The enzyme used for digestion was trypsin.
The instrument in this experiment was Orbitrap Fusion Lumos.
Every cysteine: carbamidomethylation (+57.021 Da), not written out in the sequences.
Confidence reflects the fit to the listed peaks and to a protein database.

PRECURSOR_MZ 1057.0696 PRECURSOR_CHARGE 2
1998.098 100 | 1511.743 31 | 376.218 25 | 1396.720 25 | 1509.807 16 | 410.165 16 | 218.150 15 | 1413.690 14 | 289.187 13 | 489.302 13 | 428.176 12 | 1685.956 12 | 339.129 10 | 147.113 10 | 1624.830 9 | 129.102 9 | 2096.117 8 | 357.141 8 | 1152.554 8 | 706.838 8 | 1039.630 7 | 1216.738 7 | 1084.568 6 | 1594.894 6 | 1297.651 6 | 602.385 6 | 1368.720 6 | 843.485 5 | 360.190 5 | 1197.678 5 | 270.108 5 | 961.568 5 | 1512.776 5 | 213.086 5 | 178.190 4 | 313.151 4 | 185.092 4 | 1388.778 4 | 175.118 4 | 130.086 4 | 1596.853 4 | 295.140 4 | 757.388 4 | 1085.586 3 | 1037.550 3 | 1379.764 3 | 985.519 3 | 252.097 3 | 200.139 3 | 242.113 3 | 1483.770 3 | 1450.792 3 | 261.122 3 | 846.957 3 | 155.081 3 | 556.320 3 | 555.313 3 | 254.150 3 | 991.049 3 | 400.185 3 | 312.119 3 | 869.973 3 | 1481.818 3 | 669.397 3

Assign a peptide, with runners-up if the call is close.
DPGSAPSLGDRVPYVIISAAK
Estimated confidence: near certain
Close rivals: none

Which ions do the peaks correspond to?
129.102 is y1-H2O | 130.086 is y1-NH3 | 147.113 is y1 | 155.081 is int. PG | 185.092 is a2 | 200.139 is y2-H2O | 213.086 is b2 | 218.150 is y2 | 242.113 is a3 | 252.097 is b3-H2O | 261.122 is int. PY | 270.108 is b3 | 289.187 is y3 | 313.151 is int. PGSA | 339.129 is b4-H2O | 357.141 is b4 | 360.190 is int. VPY | 376.218 is y4 | 400.185 is a5 | 410.165 is b5-H2O | 428.176 is b5 | 489.302 is y5 | 602.385 is y6 | 706.838 is b14++ | 843.485 is y16++ | 961.568 is y9 | 991.049 is y20-NH3++ | 1152.554 is b12 | 1216.738 is y11 | 1388.778 is y13 | 1511.743 is b15 | 1624.830 is b16 | 1685.956 is y16 | 1998.098 is y20

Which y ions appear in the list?
y1, y2, y3, y4, y5, y6, y9, y11, y13, y16 and y20.

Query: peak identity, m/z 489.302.
That peak, m/z 489.302, is y5: the last 5 residues (ISAAK), charge 1+.

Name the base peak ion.
The signal at m/z 1998.098 corresponds to y20, namely the last 20 residues (PGSAPSLGDRVPYVIISAAK), charge 1+.